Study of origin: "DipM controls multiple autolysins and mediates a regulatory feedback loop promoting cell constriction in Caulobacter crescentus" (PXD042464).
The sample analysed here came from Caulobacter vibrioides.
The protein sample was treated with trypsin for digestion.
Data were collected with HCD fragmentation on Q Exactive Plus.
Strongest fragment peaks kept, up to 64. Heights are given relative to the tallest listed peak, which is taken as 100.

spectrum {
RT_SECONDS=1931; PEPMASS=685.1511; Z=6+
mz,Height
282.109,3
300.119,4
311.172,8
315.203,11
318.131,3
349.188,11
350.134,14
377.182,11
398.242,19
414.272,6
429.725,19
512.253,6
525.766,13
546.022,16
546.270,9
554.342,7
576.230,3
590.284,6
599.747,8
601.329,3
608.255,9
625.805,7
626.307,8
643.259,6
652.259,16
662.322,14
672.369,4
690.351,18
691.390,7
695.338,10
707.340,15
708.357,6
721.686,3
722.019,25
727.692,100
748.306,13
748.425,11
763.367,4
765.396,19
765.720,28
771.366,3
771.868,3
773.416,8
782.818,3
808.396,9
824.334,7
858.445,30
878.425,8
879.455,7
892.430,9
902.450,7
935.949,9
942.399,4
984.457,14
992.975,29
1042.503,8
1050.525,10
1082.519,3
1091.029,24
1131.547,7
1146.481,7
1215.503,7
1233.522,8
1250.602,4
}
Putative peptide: WSTAPHDTSYSFDSTELPVNSNKQYAEGNMGHRPGPK
Estimated confidence: 99%
Chemical formula: C178H261N51O60S
Bond coverage: 20 of 36
Observed mass: 4104.863 Da
Residues whose order the peaks leave open: W1-Y10, F12-D13, S14-T15, N22-K23, G28-N29, P34-K37
Fragment matches: internal STE-H2O at 300.119, internal PVN at 311.172, internal STE at 318.131, internal SFD at 350.134, y4 at 398.242, y10^2 at 525.766, y5 at 554.342, y11^2 at 590.284, b11-H2O^2 at 608.255, y12^2 at 625.805, y12^2 13C at 626.307, y18^3 at 662.322, y6 at 691.390, y19^3 at 695.338, y13^2 at 707.340, y20^3 at 727.692, b13^2 at 748.306, y7 at 748.425, y21^3 at 765.396, y14^2 at 771.366, y14^2 13C at 771.868, b14-H2O^2 at 782.818, y22^3 at 808.396, y8 at 879.455, y16^2 at 892.430, y17^2 at 935.949, y18-NH3^2 at 984.457, y18^2 at 992.975, y19^2 at 1042.503, y10 at 1050.525, y20-NH3^2 at 1082.519, y20^2 at 1091.029, b10 at 1146.481, b11-H2O at 1215.503, b11 at 1233.522, y12 at 1250.602